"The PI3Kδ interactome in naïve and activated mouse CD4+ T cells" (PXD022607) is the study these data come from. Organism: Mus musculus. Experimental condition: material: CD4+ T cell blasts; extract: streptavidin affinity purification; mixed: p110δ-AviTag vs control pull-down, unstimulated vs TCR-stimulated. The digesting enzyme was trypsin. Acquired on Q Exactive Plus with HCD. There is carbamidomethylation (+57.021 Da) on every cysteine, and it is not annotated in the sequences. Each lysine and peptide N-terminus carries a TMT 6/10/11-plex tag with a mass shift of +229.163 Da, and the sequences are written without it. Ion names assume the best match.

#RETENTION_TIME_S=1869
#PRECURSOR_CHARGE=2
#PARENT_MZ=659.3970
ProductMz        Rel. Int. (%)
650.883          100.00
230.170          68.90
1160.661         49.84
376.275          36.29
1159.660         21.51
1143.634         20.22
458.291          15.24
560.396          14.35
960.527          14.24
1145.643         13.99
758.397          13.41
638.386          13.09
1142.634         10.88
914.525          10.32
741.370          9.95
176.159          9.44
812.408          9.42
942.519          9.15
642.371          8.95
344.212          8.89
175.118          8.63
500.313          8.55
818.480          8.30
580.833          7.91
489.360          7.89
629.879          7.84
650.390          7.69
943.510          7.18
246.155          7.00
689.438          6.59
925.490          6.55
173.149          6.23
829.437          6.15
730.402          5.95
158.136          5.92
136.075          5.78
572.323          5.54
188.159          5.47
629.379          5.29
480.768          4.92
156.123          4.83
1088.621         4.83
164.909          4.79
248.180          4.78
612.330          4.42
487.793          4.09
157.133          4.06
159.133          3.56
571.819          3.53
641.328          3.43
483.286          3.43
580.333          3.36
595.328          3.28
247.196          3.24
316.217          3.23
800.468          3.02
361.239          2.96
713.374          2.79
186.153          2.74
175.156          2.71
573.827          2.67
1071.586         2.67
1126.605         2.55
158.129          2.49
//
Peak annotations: cleaved tag 230.170 | a1 316.217 | b1 344.212 | y1 376.275 | b2-NH3 483.286 | y6(2+) 487.793 | y2 489.360 | b2 500.313 | y3 560.396 | b3-NH3 612.330 | prec-H2O(2+) 650.390 | prec-NH3(2+) 650.883 | y4 689.438 | a4 730.402 | b4-NH3 741.370 | b4 758.397 | y5-H2O 800.468 | b5-NH3 812.408 | y5 818.480 | b5 829.437 | a6 914.525 | b6-NH3 925.490 | b6 942.519
Putative peptide: NREEAIK (0.99)
Chemical formula: C51[13C]8H102N14[15N]2O17
Theoretical neutral mass: 1316.7818 Da
Cleavages seen: 6 of 6
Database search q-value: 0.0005
Source protein: Myosin-9 (Myh9, Q8VDD5)
Organism: Mus musculus
Neutral mass: 1316.779 Da
Order not fixed by the main ion series: none